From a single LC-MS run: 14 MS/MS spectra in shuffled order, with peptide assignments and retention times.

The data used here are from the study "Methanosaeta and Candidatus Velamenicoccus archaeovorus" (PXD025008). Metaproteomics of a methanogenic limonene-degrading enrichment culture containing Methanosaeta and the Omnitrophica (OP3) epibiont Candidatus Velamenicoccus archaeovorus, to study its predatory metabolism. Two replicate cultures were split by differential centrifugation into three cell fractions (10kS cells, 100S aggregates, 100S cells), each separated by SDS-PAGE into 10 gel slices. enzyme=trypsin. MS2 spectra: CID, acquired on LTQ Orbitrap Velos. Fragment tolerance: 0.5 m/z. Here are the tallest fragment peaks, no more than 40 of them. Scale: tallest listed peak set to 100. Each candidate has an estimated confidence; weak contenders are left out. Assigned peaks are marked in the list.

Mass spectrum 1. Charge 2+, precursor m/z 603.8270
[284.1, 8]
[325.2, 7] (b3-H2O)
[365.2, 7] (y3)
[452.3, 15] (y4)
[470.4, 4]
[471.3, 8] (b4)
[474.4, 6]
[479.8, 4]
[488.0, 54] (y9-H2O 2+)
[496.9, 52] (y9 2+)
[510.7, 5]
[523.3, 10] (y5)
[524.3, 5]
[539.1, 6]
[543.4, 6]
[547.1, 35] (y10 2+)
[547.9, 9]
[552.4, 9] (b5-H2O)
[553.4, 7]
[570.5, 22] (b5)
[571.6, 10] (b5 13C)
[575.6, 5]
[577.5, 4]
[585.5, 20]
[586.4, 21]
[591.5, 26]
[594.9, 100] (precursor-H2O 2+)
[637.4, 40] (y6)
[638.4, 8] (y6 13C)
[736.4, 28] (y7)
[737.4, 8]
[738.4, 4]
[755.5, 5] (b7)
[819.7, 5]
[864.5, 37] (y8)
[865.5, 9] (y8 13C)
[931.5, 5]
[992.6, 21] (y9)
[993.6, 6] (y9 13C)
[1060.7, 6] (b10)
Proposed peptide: LTQQVNASFAK
Probability correct: 0.99
Retention time: 26.5 min

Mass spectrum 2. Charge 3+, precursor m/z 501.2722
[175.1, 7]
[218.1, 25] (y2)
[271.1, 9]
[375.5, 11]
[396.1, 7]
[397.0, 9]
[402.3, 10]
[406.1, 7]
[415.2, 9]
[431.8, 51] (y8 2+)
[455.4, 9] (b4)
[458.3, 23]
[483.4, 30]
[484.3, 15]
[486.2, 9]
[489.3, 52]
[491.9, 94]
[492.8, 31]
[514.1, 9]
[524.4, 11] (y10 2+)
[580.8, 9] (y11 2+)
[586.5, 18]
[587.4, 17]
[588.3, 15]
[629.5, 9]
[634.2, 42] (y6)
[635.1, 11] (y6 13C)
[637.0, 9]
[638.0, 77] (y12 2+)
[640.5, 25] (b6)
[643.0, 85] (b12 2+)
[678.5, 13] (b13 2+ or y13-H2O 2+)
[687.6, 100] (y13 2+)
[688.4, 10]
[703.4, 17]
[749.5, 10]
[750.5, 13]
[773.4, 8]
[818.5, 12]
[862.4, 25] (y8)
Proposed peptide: KVNLGKPMSEAEAK
Probability correct: 0.99
Retention time: 19.1 min

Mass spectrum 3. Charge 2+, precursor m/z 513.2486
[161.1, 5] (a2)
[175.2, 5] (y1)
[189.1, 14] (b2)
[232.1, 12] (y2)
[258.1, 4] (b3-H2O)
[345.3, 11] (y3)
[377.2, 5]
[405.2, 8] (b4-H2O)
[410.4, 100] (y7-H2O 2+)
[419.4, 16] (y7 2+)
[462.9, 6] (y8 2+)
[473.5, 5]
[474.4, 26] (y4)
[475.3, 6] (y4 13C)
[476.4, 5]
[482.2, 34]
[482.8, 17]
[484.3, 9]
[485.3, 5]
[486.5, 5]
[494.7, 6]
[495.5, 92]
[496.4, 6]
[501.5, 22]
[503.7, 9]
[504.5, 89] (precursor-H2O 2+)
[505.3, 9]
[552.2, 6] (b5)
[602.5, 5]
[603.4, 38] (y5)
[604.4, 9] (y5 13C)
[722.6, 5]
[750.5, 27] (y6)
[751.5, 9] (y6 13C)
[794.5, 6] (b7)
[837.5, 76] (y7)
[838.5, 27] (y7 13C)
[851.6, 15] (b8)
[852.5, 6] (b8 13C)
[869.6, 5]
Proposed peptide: TSSFEELGR
Probability correct: 0.99
Retention time: 31.0 min

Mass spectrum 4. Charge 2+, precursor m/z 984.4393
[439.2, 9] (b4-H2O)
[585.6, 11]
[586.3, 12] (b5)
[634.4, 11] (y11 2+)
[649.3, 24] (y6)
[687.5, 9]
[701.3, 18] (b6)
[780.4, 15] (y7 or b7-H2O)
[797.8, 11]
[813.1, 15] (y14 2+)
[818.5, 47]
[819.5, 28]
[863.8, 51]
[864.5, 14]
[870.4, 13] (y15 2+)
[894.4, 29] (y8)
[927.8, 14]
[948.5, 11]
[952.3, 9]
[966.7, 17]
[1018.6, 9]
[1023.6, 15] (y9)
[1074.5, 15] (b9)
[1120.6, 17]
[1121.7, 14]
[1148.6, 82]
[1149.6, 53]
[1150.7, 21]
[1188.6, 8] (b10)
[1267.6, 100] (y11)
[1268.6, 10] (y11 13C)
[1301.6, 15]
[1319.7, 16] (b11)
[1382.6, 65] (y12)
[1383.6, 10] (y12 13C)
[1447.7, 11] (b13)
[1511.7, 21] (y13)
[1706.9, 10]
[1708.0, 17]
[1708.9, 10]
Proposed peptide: EVDLEDPFENMGAQM(ox)VK
Probability correct: 0.99
Retention time: 62.7 min

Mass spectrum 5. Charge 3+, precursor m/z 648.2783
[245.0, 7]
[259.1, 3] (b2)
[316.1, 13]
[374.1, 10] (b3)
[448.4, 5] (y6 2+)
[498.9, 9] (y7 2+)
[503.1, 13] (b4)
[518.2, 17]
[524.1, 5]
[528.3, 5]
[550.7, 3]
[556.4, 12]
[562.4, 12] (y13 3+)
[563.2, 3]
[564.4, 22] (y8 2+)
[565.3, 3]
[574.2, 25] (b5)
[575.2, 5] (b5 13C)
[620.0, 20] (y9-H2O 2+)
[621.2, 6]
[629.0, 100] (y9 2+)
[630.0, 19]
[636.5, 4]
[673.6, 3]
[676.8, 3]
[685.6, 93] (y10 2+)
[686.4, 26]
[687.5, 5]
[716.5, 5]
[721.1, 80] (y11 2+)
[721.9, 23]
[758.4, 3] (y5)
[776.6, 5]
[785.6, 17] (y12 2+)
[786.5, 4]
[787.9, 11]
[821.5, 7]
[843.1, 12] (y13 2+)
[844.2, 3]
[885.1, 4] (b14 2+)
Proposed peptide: (pyro)-QFDEAIEMTHHMWER
Probability correct: 0.99
Retention time: 72.6 min

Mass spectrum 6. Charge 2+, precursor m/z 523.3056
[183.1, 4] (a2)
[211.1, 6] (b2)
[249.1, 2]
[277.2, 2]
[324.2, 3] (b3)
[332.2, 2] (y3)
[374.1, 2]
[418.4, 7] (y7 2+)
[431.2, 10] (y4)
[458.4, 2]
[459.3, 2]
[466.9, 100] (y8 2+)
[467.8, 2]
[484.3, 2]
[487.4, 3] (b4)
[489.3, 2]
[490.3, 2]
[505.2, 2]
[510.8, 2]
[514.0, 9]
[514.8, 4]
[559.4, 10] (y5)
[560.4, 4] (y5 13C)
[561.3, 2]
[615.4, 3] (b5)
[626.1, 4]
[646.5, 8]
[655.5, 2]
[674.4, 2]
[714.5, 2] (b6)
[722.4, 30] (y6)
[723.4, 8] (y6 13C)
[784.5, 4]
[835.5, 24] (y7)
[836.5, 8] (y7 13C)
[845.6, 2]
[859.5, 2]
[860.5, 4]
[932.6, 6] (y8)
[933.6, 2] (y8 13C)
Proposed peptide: LPIYQVNAK
Probability correct: 0.99
Retention time: 32.4 min

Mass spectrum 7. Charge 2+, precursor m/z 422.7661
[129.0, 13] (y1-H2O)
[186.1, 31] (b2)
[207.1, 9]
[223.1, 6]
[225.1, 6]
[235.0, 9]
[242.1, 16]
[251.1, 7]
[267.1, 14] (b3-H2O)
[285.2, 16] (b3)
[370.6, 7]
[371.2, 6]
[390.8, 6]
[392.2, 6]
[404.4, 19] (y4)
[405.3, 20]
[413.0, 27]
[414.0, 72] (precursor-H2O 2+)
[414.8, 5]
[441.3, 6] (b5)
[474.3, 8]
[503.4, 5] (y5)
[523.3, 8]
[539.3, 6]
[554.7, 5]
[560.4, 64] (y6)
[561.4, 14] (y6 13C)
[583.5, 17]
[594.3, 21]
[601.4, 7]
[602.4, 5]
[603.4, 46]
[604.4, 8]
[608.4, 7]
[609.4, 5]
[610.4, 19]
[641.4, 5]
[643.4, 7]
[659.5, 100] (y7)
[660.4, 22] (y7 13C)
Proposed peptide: GKVGVSLGK
Probability correct: 0.98
Retention time: 13.7 min

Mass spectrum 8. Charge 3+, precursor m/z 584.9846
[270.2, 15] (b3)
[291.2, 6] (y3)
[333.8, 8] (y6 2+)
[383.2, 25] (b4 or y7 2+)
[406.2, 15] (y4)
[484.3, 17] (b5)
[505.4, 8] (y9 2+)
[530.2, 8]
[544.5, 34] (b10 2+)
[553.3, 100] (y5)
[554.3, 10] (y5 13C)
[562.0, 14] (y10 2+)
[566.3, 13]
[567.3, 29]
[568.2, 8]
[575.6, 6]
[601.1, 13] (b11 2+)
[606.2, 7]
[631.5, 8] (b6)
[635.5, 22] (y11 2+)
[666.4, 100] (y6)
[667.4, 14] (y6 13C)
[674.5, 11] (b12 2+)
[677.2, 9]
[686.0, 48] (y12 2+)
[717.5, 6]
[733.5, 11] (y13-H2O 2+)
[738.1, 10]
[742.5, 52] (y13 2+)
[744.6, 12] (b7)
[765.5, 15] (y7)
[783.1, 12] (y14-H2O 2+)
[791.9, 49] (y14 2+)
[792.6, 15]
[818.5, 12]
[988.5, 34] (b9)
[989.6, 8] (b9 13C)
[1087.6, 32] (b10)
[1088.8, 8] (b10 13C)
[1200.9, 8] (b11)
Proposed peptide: GLVITFLDEVLFDSGK
Probability correct: 0.99
Retention time: 76.5 min

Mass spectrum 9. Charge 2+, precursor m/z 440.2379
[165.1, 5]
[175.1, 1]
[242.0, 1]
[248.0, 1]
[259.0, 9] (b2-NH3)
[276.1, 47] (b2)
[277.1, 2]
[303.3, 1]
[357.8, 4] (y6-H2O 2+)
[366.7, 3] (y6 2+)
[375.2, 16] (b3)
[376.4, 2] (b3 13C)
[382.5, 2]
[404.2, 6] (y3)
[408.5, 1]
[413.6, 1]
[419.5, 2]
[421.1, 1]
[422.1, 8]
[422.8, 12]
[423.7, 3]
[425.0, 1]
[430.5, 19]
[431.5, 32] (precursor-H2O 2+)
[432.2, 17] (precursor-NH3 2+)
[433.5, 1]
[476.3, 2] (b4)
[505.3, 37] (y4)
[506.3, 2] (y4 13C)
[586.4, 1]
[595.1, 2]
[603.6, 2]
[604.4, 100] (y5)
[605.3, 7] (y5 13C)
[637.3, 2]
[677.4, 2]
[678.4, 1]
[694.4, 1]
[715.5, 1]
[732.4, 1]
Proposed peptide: FQVTTQR
Probability correct: 0.99
Retention time: 19.2 min

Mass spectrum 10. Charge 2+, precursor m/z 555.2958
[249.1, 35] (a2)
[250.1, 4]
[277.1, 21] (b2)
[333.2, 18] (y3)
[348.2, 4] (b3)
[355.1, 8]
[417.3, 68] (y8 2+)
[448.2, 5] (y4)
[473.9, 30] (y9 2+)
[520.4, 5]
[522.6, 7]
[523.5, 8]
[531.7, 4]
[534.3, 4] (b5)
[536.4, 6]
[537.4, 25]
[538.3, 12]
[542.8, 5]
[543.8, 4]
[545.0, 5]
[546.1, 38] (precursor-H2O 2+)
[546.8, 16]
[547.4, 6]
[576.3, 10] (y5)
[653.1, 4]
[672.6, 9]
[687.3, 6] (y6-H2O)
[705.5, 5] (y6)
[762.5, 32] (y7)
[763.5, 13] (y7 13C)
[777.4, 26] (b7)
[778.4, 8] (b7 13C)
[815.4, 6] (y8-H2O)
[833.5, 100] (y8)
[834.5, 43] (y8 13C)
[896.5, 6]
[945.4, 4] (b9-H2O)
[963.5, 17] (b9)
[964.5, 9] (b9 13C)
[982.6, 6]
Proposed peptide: YLAGEKDSVK
Probability correct: 0.99
Retention time: 13.8 min

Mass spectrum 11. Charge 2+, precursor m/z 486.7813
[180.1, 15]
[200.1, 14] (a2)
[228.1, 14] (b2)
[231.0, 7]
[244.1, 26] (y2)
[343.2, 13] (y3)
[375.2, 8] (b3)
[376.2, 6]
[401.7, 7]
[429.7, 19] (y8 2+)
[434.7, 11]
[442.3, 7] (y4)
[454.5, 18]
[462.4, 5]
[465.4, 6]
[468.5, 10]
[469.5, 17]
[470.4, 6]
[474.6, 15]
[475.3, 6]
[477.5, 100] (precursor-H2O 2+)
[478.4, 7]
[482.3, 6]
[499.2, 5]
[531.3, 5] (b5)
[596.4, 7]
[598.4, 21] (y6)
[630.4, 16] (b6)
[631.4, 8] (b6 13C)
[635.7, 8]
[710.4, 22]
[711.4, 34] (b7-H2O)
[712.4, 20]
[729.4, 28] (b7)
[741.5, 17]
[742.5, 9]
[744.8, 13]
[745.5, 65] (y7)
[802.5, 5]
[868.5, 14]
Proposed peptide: NIM(ox)GVVVPK
Probability correct: 0.99
Retention time: 28.7 min

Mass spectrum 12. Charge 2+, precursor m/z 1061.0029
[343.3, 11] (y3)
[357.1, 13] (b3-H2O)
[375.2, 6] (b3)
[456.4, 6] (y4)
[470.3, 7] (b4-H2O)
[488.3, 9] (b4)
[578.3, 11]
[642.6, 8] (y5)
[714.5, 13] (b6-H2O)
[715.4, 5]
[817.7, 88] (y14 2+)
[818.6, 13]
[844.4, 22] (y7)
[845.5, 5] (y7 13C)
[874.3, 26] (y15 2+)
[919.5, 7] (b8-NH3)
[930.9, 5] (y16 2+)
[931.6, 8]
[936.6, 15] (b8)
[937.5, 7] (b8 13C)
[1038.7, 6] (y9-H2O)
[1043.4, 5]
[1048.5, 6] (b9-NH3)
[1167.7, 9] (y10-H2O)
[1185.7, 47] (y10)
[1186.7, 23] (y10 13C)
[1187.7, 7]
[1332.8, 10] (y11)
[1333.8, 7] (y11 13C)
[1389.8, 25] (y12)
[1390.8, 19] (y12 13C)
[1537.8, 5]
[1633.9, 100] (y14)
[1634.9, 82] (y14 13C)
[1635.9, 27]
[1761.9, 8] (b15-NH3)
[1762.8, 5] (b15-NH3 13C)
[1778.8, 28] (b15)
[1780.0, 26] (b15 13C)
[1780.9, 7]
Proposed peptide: EMNLPFGFEPDSDWLPVK
Probability correct: 0.99
Retention time: 75.2 min

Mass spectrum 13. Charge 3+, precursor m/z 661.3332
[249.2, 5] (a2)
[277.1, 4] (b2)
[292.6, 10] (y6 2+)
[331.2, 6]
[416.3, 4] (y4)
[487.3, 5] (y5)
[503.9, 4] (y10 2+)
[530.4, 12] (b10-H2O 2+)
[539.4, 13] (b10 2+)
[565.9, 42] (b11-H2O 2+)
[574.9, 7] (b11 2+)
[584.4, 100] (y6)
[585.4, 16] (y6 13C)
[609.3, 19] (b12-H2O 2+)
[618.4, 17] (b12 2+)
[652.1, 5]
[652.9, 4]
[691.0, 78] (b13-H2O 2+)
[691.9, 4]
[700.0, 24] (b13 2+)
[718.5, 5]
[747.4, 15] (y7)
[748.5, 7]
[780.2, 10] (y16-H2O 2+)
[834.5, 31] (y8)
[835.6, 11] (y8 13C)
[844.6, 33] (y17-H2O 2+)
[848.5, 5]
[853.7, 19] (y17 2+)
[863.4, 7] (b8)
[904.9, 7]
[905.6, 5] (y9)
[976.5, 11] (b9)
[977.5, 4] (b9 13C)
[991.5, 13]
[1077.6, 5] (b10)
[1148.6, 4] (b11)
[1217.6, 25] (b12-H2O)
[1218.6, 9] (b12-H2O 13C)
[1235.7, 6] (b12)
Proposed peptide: YLEGGDVEITASYPAGAIR
Probability correct: 0.99
Retention time: 53.2 min

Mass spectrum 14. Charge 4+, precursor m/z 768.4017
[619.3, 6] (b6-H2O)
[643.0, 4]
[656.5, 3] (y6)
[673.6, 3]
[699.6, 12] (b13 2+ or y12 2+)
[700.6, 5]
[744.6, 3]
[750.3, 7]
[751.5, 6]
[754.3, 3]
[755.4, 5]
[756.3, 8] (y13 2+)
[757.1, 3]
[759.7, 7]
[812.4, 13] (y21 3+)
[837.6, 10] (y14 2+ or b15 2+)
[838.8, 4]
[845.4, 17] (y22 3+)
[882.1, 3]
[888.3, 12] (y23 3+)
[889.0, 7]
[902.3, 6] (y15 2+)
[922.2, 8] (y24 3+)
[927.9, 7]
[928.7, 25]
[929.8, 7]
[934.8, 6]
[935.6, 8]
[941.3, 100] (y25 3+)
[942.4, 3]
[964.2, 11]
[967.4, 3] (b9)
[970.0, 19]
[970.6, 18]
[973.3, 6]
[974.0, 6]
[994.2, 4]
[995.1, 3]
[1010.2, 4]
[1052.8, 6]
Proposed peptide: YSGTEVTTKDGEEYLIVREEDILAIVK
Probability correct: 0.99
Retention time: 72.9 min